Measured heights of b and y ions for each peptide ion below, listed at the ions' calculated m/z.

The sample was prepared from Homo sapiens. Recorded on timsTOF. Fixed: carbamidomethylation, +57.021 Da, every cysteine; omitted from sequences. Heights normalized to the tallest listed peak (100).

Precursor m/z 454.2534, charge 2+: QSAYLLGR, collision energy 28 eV
345.224	21	y3
458.309	84	y4
621.372	33	y5
692.409	100	y6
779.441	28	y7

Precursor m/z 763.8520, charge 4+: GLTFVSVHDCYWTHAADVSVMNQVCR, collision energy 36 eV
335.150	42	y2
419.229	53	b4
434.218	75	y3
453.718	59	y7++
518.297	72	b5
562.277	46	y4
676.320	12	y5
807.360	41	y6
887.904	29	b15++
906.428	51	y7
956.484	34	b9
980.936	45	b17++
1073.986	59	b19++
1092.529	100	y9
1123.520	53	b20++
1175.001	59	y19++
1349.630	15	y12

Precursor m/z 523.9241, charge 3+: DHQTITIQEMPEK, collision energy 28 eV
253.093	97	b2
373.208	84	y3
381.152	67	b3
482.199	54	b4
504.249	53	y4
595.283	61	b5
633.291	85	y5
696.331	100	b6
761.350	41	y6
809.415	25	b7
874.434	44	y7
975.482	9	y8

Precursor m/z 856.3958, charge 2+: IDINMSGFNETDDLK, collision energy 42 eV
229.118	19	b2
260.197	16	y2
342.202	39	b3
375.224	3	y3
456.245	71	b4
490.251	23	y4
587.286	10	b5
591.298	34	y5
674.318	25	b6
720.341	43	y6
731.339	10	b7
834.384	100	y7
878.408	18	b8
981.452	42	y8
992.451	21	b9
1038.474	83	y9
1125.506	90	y10
1222.541	14	b11
1256.546	34	y11
1370.589	17	y12
1483.673	13	y13

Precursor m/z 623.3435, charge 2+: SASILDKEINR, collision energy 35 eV
359.193	68	b4
402.246	52	y3
472.277	54	b5
531.289	25	y4
659.383	37	y5
715.398	36	b7
774.410	52	y6
844.441	27	b8
887.495	100	y7
1000.579	19	y8
1071.568	38	b10
1087.611	28	y9

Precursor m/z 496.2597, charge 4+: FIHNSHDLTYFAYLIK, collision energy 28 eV
260.197	59	y2
373.281	45	y3
426.193	88	b7++
482.735	76	b8++
533.259	79	b9++
536.344	100	y4
599.294	29	b5
607.381	46	y5
736.353	52	b6
754.450	11	y6
851.379	46	b7
917.513	24	y7

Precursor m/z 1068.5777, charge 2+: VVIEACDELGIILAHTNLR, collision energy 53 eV
312.228	55	b3
402.246	59	y3
441.271	39	b4
503.294	100	y4
512.308	38	b5
640.353	72	y5
672.339	39	b6
711.390	74	y6
787.365	8	b7
824.474	80	y7
916.408	50	b8
937.558	66	y8
1029.492	61	b9
1050.642	31	y9
1086.514	16	b10
1107.663	48	y10
1199.598	40	b11
1220.747	37	y11
1349.790	28	y12

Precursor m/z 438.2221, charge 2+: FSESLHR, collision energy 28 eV
312.178	32	y2
425.262	44	y3
451.182	31	b4
512.294	100	y4
641.337	77	y5
728.369	73	y6

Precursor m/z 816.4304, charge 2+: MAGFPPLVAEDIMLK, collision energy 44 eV
260.106	77	b3
260.197	100	y2
504.321	43	y4
619.348	38	y5
1128.633	47	y10

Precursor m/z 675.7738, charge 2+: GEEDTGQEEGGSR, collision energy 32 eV
319.172	24	y3
376.194	38	y4
431.141	52	b4
505.237	51	y5
532.189	39	b5
589.210	27	b6
634.279	100	y6
717.269	34	b7
762.338	43	y7
819.359	34	y8
846.311	27	b8
920.407	39	y9
1035.434	18	y10
1164.476	11	y11

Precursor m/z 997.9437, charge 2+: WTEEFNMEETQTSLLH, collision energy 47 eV
288.134	47	b2
469.277	100	y4
546.219	9	b4
570.325	30	y5
693.288	27	b5
698.383	57	y6
799.431	21	y7
928.473	30	y8
938.371	8	b7
1057.516	70	y9
1067.414	32	b8
1188.557	32	y10
1302.599	50	y11